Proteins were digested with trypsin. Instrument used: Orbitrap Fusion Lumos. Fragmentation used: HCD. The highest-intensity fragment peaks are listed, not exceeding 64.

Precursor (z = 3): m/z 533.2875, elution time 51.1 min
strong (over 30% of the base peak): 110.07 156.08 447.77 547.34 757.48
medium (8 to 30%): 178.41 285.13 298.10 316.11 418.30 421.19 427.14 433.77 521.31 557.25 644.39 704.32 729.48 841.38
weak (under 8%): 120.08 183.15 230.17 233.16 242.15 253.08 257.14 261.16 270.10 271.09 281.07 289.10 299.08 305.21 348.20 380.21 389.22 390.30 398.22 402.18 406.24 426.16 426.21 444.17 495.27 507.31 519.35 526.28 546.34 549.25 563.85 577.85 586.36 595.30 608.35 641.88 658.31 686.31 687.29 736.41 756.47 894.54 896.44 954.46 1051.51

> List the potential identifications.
{"(+304.21)-LEPLHFLQC(+57.02)H": "high, 99%"}

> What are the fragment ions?
156.08 (y_1) | 316.11 (y_2) | 444.17 (y_3) | 557.25 (y_4) | 704.32 (y_5) | 841.38 (y_6) | 421.19 (y_6^2) | 954.46 (y_7) | 1051.51 (y_8) | 418.30 (b_1) | 547.34 (b_2) | 644.39 (b_3) | 757.48 (b_4) | 894.54 (b_5) | 447.77 (b_5^2) | 521.31 (b_6^2) | 577.85 (b_7^2) | 641.88 (b_8^2) | 298.10 (y_2-H2O) | 426.16 (y_3-H2O) | 427.14 (y_3-NH3) | 687.29 (y_5-NH3) | 390.30 (a_1) | 519.35 (a_2) | 729.48 (a_4) | 233.16 (int(FL-CO)) | 242.15 (int(LQ)) | 257.14 (int(HF-CO)) | 261.16 (int(FL)) | 285.13 (int(HF)) | 289.10 (int(QC(+57.02))) | 348.20 (int(PLH)) | 389.22 (int(FLQ)) | 398.22 (int(LHF)) | 402.18 (int(LQC(+57.02))) | 495.27 (int(PLHF)) | 526.28 (int(HFLQ)) | 549.25 (int(FLQC(+57.02))) | 608.35 (int(PLHFL)) | 736.41 (int(PLHFLQ)) | 110.07 (H immonium) | 120.08 (F immonium) | 305.21 (intact tag)

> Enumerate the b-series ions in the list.
b1, b2, b3, b4, b5, b6, b7 and b8.

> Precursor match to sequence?
Calculated m/z: 533.2875; error: 0.0 ppm.

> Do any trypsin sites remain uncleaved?
It has none.